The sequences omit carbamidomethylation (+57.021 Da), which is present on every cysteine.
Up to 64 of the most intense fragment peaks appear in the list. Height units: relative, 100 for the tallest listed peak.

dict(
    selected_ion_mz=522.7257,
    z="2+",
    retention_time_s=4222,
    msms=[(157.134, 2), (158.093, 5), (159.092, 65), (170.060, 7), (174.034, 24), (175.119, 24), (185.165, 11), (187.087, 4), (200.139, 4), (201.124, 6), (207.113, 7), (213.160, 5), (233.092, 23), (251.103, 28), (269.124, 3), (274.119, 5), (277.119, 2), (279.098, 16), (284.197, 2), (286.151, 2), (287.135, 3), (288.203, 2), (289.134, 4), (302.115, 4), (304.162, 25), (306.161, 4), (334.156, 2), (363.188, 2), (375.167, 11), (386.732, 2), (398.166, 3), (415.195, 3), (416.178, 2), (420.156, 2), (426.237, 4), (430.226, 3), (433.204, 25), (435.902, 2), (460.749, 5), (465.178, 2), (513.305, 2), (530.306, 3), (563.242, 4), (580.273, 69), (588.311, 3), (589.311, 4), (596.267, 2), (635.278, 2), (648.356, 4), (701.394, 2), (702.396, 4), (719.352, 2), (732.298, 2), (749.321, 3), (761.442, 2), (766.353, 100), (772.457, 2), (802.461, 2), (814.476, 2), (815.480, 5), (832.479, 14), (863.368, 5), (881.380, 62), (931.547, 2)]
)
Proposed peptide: YDWFEER (99%)
PTMs: none
Formula: C49H61N11O15
Calculated monoisotopic mass: 1043.4349 Da
Precursor error: +1.9 ppm
Share of listed intensity explained: 72%
Bond coverage: 6 of 6
Protein match: Cytochrome b6 (petB, Q00471)
Location: 5-11
Taxon: Chlamydomonas reinhardtii
Specificity: one end was not made by the enzyme
Order taken from the database: none
Fragment assignments:
158.093	y1-NH3
159.092	Imm-W
175.119	y1
251.103	a2
274.119	internal DW-CO
277.119	internal FE
279.098	b2
286.151	y2-H2O
287.135	y2-NH3
302.115	internal DW
304.162	y2
306.161	internal WF-CO
334.156	internal WF
375.167	y5-NH3++
415.195	y3-H2O
416.178	y3-NH3
433.204	y3
465.178	b3
563.242	y4-NH3
580.273	y4
749.321	y5-NH3
766.353	y5
863.368	y6-H2O
881.380	y6

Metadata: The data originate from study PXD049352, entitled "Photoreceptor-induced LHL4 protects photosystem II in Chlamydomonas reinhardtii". The sample was sourced from Chlamydomonas reinhardtii. For digestion, trypsin was used. Spectra from Orbitrap Exploris 480.